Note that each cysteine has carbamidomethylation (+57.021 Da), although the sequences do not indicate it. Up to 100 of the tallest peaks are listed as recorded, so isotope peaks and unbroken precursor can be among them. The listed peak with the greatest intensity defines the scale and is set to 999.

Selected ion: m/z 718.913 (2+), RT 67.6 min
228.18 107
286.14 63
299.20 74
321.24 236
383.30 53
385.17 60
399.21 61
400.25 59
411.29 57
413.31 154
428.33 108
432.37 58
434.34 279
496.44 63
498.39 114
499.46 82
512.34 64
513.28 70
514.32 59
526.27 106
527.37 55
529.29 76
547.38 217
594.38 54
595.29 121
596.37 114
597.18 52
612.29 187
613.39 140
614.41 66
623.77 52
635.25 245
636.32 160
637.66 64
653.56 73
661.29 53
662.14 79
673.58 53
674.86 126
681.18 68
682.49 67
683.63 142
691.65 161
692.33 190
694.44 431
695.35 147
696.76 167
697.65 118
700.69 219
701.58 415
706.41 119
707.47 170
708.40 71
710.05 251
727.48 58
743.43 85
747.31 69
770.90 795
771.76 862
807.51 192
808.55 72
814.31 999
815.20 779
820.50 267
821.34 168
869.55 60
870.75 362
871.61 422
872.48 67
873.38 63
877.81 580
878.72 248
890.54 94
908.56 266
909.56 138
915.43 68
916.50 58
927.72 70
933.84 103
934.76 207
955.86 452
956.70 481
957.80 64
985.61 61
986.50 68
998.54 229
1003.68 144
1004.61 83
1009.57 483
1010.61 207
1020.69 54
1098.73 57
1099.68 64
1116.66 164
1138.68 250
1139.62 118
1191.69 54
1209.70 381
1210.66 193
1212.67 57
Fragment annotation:
321.24,y3 +SSK
434.34,y4 +I
547.38,y5 +I
694.44,y6 +F
807.51,y7 +L
908.56,y8 +T
1009.57,y9 +T
1138.68,y10 +E
1209.70,y11 +A
228.18,b2 +LN
299.20,b3 +A
428.33,b4 +E
529.29,b5 +T
743.43,b7 +TL
1003.68,b9 +FI
1116.66,b10 +I
1191.69,y11-H2O
411.29,b4-NH3
512.34,b5-NH3
612.29,b6-H2O
985.61,b9-H2O
986.50,b9-NH3
1098.73,b10-H2O
1099.68,b10-NH3
890.54,b8 or y8-H2O
710.05,parent-H2O 2+
695.35,y6 13C
808.55,y7 13C
909.56,y8 13C
1004.61,b9 13C
1010.61,y9 13C
1139.62,y10 13C
1210.66,y11 13C
Proposed sequence: LNAETTLFIISSK (prob. 99%)
Molecular formula: C65H109N15O21 | Theoretical neutral mass: 1435.7922 Da | Matched intensity: 31% | Bonds covered: 9 of 12 | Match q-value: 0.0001

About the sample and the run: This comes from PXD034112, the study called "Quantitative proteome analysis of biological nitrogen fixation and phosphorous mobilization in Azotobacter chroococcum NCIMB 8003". Experimental condition: organism: Azotobacter chroococcum; strain: NCIMB 8003; material: cells. Digestion of the proteins employed trypsin. Fragmentation: CID; instrument: Orbitrap Fusion. Low-resolution MS/MS; allow 0.5 m/z on fragment masses.